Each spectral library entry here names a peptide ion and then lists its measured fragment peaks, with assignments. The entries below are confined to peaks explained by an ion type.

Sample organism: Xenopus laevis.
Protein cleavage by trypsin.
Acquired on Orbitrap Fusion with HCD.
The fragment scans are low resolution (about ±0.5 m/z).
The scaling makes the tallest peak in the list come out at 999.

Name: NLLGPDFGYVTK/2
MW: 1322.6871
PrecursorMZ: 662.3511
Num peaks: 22
129.06 104 y_1-H2O
136.03 123 imm. Y
147.00 88 y_1
200.09 999 a_2
228.10 417 b_2
248.19 86 y_2
324.17 65 b_3-NH3
341.19 269 b_3
347.11 57 y_3
463.87 150 y_8++
510.22 52 y_4
567.24 101 y_5
568.33 51 y_5 isotope
610.32 83 b_6
714.21 171 y_6
715.11 83 y_6 isotope
829.28 64 y_7
926.30 240 y_8
927.38 166 y_8 isotope
983.36 539 y_9
984.35 364 y_9 isotope
1096.43 273 y_10
Est. probability: 99%